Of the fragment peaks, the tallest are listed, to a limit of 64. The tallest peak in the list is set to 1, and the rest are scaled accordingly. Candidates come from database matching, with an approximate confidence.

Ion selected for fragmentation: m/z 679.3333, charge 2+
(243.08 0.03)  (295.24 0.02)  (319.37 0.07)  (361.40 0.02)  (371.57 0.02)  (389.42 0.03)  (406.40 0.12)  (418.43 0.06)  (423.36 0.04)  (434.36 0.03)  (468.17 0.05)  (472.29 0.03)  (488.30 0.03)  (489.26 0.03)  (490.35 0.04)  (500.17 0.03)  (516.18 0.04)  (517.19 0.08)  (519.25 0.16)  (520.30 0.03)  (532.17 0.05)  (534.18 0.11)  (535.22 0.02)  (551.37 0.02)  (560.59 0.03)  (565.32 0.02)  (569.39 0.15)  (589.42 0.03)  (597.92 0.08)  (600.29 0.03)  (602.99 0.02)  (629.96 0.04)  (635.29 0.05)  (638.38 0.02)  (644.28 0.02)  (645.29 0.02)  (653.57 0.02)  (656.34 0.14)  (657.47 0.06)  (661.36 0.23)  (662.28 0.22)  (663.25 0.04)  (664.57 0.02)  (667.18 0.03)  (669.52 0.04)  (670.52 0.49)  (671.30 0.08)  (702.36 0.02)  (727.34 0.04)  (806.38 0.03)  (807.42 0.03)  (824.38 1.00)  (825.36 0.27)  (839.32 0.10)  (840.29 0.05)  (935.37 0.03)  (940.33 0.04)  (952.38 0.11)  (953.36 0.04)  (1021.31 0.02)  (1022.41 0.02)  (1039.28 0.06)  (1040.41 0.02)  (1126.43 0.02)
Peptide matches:
1. YGGQQPAHTVSGR, 99%
Elemental formula: C57H88N20O19
Calculated monoisotopic mass: 1356.6535 Da
Explained intensity: 62%
Organism: Bemisia tabaci
Observed mass: 1356.652 Da
Assignments: y8+ at 824.38, parent-H2O++ at 670.52, y8+ isotope at 825.36, y5+ at 519.25, y11++ at 569.39, y6+ at 656.34, b5+ at 534.18, y9+ at 952.38, b8+ at 839.32, b5-NH3+ at 517.19, y6+ isotope at 657.47, b8+ isotope at 840.29, y7+ at 727.34, y9+ isotope at 953.36, b9+ at 940.33, b5-H2O+ at 516.18, y9-NH3+ at 935.37, y5+ isotope at 520.30, y8-H2O+ at 806.38, b7+ at 702.36, b5+ isotope at 535.22, y6-H2O+ at 638.38, b11+ at 1126.43

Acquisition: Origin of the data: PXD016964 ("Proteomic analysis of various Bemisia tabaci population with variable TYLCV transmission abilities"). The sample was prepared from Bemisia tabaci. Digest: trypsin. Acquisition instrument: LTQ Orbitrap Velos. MS2 resolution: low (0.5 m/z tolerance).